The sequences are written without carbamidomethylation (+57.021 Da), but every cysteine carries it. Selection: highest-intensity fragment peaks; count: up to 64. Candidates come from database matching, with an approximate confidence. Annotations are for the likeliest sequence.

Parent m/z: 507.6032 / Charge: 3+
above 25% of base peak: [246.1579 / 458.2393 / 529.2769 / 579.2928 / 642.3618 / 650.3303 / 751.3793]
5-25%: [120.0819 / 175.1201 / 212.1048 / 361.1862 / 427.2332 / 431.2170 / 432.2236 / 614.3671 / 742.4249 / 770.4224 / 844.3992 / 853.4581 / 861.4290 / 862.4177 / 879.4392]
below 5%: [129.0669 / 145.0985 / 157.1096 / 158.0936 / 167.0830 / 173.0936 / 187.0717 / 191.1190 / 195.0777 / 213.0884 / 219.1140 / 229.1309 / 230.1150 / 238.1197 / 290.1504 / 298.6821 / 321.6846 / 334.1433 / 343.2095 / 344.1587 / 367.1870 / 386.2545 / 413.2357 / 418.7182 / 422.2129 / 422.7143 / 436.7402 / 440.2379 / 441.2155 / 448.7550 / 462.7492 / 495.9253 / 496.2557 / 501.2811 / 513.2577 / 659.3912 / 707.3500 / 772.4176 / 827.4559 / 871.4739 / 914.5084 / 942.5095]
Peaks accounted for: 120.0819 [F immonium] | 145.0985 [int(TA-CO)] | 157.1096 [y1-H2O] | 158.0936 [y1-NH3] | 173.0936 [int(TA)] | 175.1201 [y1] | 187.0717 [int(DA)] | 191.1190 [int(AF-CO)] | 212.1048 [int(QT-H2O)] | 219.1140 [int(AF)] | 229.1309 [y2-NH3] | 230.1150 [int(QT)] | 246.1579 [y2] | 290.1504 [y5 2+] | 321.6846 [b6 2+] | 334.1433 [int(FAD)] | 343.2095 [b3] | 344.1587 [y3-NH3] | 361.1862 [y3] | 367.1870 [y7-H2O 2+] | 427.2332 [b8-H2O 2+] | 431.2170 [y8-H2O 2+] | 432.2236 [y4] | 441.2155 [b4-NH3] | 458.2393 [b4] | 462.7492 [b9-H2O 2+] | 501.2811 [a5] | 529.2769 [b5] | 579.2928 [y5] | 614.3671 [a6] | 642.3618 [b6] | 650.3303 [y6] | 742.4249 [a7] | 751.3793 [y7] | 770.4224 [b7] | 853.4581 [b8-H2O] | 861.4290 [y8-H2O] | 862.4177 [y8-NH3] | 871.4739 [b8] | 879.4392 [y8] | 914.5084 [a9] | 942.5095 [b9]
Leading candidate: RSVDALQTAFADAR
Probability correct: 0.99
Modifications: none
Calculated mass: 1519.7743 Da
Precursor mass error: +8.8 ppm
Explained intensity: 94%
Protein: Perilipin-5 (PLIN5, Q00G26)
Residues: 321-334
Observed mass: 1519.788 Da
Order taken from the database: R1-V3

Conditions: Sampled organism(s): Homo sapiens. The enzyme used for digestion was trypsin. Peptide fragmentation: HCD.